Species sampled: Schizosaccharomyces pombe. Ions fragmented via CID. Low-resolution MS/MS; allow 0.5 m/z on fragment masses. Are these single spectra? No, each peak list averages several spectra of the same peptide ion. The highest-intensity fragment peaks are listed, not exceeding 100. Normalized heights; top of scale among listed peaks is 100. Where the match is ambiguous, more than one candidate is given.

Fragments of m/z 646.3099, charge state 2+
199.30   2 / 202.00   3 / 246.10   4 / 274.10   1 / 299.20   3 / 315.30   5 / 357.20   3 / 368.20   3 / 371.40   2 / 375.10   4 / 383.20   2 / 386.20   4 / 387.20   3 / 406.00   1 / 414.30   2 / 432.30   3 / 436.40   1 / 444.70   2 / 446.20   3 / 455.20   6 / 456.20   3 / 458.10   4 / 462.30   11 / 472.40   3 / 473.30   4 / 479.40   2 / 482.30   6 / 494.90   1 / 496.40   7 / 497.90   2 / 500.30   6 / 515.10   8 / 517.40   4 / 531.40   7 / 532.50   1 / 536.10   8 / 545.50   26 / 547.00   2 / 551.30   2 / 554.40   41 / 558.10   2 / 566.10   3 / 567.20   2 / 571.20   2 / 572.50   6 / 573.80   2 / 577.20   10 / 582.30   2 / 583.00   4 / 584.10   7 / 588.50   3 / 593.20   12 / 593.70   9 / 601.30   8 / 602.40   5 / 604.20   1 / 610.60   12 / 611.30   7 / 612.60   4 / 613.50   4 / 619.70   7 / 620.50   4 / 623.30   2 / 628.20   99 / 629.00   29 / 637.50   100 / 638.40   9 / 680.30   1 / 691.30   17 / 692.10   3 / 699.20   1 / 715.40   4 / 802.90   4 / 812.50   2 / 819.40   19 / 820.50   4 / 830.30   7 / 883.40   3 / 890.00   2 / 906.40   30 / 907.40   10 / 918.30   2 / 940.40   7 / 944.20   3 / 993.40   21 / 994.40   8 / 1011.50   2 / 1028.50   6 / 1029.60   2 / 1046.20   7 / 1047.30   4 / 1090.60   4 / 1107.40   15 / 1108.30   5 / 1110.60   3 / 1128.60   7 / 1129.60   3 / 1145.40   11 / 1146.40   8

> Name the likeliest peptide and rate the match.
{"ALNSSQNDSEVK": "high"}

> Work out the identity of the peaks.
246.10 is y2, 299.20 is b3, 357.20 is y3-H2O, 368.20 is b4-H2O, 375.10 is y3, 386.20 is b4, 455.20 is b5-H2O, 462.30 is y4, 473.30 is b5, 554.40 is y10 2+, 577.20 is y5, 601.30 is b6, 637.50 is prec-H2O 2+, 691.30 is y6, 715.40 is b7, 819.40 is y7, 820.50 is y7 isotope, 830.30 is b8, 906.40 is y8, 907.40 is y8 isotope, 993.40 is y9, 994.40 is y9 isotope, 1107.40 is y10, 1108.30 is y10 isotope, 1145.40 is b11, 1146.40 is b11 isotope

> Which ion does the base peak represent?
Ion: prec-H2O 2+. m/z: 637.50. Corresponds to the whole peptide after loss of water.

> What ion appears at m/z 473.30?
m/z 473.30 is labelled b5, which refers to the first 5 residues (ALNSS), charge 1+.

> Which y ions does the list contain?
y2, y3, y4, y5, y6, y7, y8, y9 and y10.

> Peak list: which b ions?
b3, b4, b5, b6, b7, b8 and b11.